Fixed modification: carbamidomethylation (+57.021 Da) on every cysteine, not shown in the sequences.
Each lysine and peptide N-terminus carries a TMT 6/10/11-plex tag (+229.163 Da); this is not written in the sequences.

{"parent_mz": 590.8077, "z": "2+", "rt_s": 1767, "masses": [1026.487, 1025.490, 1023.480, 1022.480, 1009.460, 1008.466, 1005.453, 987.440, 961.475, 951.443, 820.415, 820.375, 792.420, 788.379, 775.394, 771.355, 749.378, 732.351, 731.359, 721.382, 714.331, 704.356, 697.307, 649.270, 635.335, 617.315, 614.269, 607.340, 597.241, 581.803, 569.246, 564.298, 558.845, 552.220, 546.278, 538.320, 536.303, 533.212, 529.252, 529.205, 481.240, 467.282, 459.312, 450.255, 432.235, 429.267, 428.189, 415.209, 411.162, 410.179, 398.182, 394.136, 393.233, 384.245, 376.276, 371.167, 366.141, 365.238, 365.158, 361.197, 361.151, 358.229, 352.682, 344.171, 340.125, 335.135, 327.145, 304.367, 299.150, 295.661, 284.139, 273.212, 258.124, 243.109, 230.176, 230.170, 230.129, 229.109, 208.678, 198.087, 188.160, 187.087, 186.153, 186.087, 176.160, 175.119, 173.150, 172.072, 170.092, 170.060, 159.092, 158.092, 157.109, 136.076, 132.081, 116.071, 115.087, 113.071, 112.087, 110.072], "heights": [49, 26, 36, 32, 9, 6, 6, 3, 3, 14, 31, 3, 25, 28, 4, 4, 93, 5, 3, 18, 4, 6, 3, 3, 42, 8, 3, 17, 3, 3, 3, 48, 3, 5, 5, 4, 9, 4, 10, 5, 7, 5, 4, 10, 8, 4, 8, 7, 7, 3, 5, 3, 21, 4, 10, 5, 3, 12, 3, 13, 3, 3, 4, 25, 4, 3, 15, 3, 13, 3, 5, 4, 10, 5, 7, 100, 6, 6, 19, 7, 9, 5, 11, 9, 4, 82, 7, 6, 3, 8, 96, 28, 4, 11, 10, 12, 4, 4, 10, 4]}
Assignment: YGNANAWR
Match probability: 99%
Modifications: only the fixed ones
Calculated monoisotopic mass: 1179.5988 Da
Precursor neutral mass: 1179.601 Da
Assigned peaks:
- 112.087: imm(R-NH3)
- 136.076: imm(Y)
- 157.109: y1-H2O
- 158.092: y1-NH3
- 159.092: imm(W)
- 172.072: internal GN
- 175.119: y1
- 186.087: internal NA
- 230.129: internal AW-CO
- 230.170: tag ion
- 243.109: internal GNA
- 258.124: internal AW
- 344.171: y2-NH3
- 361.197: y2
- 365.238: a1
- 371.167: internal NANA
- 393.233: b1
- 415.209: y3-NH3
- 432.235: y3
- 450.255: b2
- 529.252: y4-NH3
- 536.303: a3
- 546.278: y4
- 564.298: b3
- 581.803: prec-H2O^2+
- 607.340: a4
- 617.315: y5
- 635.335: b4
- 714.331: y6-NH3
- 721.382: a5
- 731.359: y6
- 732.351: b5-NH3
- 749.378: b5
- 771.355: y7-NH3
- 788.379: y7
- 792.420: a6
- 820.415: b6

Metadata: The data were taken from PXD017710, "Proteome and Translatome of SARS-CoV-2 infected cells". Sample species: Homo sapiens. Conditions of this sample: run type: fraction series; material: cells; fraction: 4. Digested with trypsin. Instrument used: Q Exactive HF. Fragmentation used: HCD.